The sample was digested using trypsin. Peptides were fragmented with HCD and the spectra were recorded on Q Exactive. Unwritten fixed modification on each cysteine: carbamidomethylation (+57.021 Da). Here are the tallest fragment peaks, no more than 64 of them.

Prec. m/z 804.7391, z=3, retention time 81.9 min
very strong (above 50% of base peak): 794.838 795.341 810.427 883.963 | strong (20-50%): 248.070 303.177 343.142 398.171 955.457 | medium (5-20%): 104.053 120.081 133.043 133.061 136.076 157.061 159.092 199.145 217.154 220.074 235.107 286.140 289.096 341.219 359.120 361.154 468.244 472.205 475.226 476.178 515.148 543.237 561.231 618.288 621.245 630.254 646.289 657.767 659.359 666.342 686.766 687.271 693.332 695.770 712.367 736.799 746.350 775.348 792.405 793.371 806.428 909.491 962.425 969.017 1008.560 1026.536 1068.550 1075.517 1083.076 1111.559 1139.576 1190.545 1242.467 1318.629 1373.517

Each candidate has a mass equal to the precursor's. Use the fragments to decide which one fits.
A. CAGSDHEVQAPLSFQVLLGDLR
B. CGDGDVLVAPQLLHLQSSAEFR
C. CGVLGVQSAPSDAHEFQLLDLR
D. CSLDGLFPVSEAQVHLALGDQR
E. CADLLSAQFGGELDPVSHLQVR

CSLDGLFPVSEAQVHLALGDQR, labeled D.

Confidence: 0.99
Marked peaks: 303.177 y2; 475.226 y4; 909.491 y8; 1008.560 y9; 712.367 y13²⁺; 810.427 y15²⁺; 883.963 y16²⁺; 969.017 y18²⁺; 1026.536 y19²⁺; 1083.076 y20²⁺; 248.070 b2; 361.154 b3; 476.178 b4; 646.289 b6; 343.142 b3-H2O; 775.348 b7-H2O; 133.043 a1; 220.074 a2; 618.288 a6; 286.140 int. LDG; 120.081 Imm-F